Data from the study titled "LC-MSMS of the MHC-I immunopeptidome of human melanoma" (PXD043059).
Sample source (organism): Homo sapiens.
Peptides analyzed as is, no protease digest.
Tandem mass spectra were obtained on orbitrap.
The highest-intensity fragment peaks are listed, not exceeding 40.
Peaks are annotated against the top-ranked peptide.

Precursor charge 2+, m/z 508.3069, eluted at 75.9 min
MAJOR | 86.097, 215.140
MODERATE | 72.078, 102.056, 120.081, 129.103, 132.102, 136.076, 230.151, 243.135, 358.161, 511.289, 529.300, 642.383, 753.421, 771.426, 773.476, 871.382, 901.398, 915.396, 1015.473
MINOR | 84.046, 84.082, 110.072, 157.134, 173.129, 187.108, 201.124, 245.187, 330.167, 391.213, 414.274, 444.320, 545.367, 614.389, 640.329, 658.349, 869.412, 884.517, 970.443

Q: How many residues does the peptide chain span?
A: The peptide has 9 residues.

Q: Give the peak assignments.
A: 132.10 [y1 +I], 245.19 [y2 +I], 444.32 [y4 +KA], 545.37 [y5 +T], 773.48 [y7 +DL], 243.14 [b2 +LE], 358.16 [b3 +D], 771.43 [b7], 884.52 [b8 +I], 753.42 [b7-H2O], 215.14 [a2], 330.17 [a3], 230.15 [int(TK)], 414.27 [int(LTKA)], 84.05 [Imm-E-H2O], 84.08 [Imm-K-NH3], 86.10 [Imm-L/I], 102.06 [Imm-E]

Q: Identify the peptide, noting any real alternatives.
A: LEDLTKAII, fairly confident

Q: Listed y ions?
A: y1, y2, y4, y5 and y7.